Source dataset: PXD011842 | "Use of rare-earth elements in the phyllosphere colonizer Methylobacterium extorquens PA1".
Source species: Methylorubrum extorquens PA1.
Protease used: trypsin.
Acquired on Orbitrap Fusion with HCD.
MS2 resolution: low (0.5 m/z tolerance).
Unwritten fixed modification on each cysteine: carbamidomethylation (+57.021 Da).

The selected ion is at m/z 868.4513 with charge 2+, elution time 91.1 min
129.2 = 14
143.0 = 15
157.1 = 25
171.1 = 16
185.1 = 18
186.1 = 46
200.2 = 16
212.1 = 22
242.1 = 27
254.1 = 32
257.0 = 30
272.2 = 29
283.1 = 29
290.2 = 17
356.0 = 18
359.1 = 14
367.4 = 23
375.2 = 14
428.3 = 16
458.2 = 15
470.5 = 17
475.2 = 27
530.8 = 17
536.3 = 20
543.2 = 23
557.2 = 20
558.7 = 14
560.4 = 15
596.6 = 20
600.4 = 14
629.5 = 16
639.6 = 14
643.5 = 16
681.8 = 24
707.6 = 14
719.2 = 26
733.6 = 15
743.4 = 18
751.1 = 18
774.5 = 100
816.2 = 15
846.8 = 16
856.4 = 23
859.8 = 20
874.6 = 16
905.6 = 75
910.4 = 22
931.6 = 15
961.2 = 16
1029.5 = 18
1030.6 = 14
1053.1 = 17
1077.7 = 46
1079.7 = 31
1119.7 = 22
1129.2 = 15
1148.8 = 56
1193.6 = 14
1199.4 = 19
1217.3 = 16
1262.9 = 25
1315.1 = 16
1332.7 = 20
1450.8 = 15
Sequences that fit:
1. NAAFALATAMPFGLNAR, 99%
Elemental formula: C78H122N22O21S
Monoisotopic mass: 1734.8876 Da
Mass error: +0.3 ppm
Intensity explained: 30%
Observed mass: 1734.888 Da
Peaks accounted for:
m/z 774.5: y7
m/z 905.6: y8
m/z 1077.7: y10
m/z 1148.8: y11
m/z 1332.7: y13
m/z 186.1: b2
m/z 475.2: b5
m/z 458.2: b5-NH3
m/z 743.4: b8-NH3
m/z 560.4: a6
m/z 859.8: parent-H2O^2+